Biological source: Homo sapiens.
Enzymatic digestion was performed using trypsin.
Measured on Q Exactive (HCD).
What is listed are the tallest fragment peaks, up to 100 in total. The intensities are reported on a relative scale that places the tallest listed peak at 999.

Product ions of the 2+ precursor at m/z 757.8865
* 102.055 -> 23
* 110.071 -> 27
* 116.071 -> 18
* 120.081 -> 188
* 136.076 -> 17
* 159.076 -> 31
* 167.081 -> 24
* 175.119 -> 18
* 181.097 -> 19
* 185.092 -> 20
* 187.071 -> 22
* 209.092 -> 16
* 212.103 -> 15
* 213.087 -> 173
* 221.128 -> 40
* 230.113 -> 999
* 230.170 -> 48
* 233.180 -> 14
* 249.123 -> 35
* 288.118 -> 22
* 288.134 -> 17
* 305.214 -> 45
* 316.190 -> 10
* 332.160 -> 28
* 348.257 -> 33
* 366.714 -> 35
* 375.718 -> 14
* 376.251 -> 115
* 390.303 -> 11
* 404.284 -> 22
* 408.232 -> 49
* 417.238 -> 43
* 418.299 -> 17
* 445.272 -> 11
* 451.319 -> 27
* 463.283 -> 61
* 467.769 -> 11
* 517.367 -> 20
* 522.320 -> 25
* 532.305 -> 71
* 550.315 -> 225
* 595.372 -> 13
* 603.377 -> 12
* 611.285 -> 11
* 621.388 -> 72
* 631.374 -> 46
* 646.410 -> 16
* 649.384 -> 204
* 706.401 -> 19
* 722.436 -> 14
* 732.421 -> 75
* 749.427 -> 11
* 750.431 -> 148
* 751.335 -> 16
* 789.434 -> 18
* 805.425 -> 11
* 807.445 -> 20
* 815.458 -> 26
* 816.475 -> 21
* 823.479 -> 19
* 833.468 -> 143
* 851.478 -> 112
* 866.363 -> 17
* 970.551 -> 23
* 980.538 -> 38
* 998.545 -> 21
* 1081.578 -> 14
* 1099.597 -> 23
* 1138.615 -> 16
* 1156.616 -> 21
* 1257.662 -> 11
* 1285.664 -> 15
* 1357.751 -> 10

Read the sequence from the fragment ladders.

The precursor has m/z 757.8865 and charge 2+, which gives a neutral mass of 1513.758 Da.

Take a proton (1.007) as the start and read the b series from the N-terminus:
b1 376.251: +375.244 = A with the terminal +304.21
b2 463.283: +87.032 = S
b3 550.315: +87.032 = S
b4 649.384: +99.069 = V
b5 750.431: +101.047 = T
b6 851.478: +101.047 = T
b7 998.545: +147.067 = F
b8 1099.597: +101.052 = T
b9 1156.616: +57.019 = G
b10 1285.664: +129.048 = E
Delta mass, final b ion to full peptide (MH+ minus water): 211.09 = possibly N + P (order not shown)

That gives [+304.2071]-ASSVTTFTGE<gap 211.09>; these steps do not settle the rest.

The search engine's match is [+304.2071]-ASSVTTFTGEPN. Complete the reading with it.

PN accounts for the 211.09 gap (calc. 211.096).
Peptide mass: 1513.758 Da (calculated).

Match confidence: 0.99
Ions assigned:
102.055 → imm(E)
120.081 → imm(F)
159.076 → int(TG)
187.071 → int(GE)
212.103 → y2-H2O
213.087 → y2-NH3
221.128 → int(TF-CO)
230.113 → y2
249.123 → int(TF)
288.118 → int(TGE)
305.214 → tag ion
348.257 → a1
376.251 → b1
445.272 → b2-H2O
463.283 → b2
522.320 → a3
532.305 → b3-H2O
550.315 → b3
621.388 → a4
631.374 → b4-H2O
649.384 → b4
722.436 → a5
732.421 → b5-H2O
750.431 → b5
823.479 → a6
833.468 → b6-H2O
851.478 → b6
970.551 → a7
980.538 → b7-H2O
998.545 → b7
1081.578 → b8-H2O
1099.597 → b8
1138.615 → b9-H2O
1156.616 → b9
1257.662 → a10
1285.664 → b10